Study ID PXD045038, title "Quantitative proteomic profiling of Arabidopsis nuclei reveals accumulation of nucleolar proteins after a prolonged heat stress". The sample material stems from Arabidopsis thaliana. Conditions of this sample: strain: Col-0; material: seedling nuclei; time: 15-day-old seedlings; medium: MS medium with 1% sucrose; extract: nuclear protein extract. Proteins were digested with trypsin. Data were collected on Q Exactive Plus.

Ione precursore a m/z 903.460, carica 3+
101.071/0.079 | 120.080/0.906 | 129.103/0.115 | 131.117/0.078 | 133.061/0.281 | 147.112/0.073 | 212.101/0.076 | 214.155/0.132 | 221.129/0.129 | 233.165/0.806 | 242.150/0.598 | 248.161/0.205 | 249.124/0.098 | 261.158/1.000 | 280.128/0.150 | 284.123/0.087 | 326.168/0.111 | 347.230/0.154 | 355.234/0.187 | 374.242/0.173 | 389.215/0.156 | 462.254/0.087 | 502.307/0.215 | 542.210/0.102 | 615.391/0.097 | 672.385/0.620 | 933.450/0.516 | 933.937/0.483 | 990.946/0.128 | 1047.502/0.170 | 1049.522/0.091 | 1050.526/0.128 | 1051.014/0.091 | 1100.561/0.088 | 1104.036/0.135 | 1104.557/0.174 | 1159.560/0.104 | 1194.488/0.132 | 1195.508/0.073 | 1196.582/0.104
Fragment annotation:
y1 +K 147.11
y2 +T 248.16
y3 +V 347.23
y4 +D 462.25
y6 +PL 672.39
y9 +DFD 1049.52
y10 +F 1196.58
y16(2+) 933.45
y17(2+) +D 990.95
y18(2+) +I 1047.50
y19(2+) +I 1104.04
b2 +LF 261.16
b3 +I 374.24
b4 +Q 502.31
b5 +I 615.39
y1-H2O 129.10
y20-NH3(2+) 1159.56
a2 233.17
int. IQ-CO 214.16
int. IQ 242.15
int. DPA 284.12
int. IDP 326.17
int. IQI 355.23
int. FIQ 389.22
int. PADE(me)D 542.21
imm(Q) 101.07
imm(F) 120.08
Possible peptides:
1) LFIQIIDPADE(me)DKFDFDPLDVTK [weak, 60%]
2) LFIQIIDPADEDK(me)FDFDPLDVTK [very weak, 10%]
3) LFIQIIDPAD(me)EDKFDFDPLDVTK [very weak, 10%]
4) LFIQIIDPADED(me)KFDFDPLDVTK [very weak, 10%]
Neutral mass: 2707.358 Da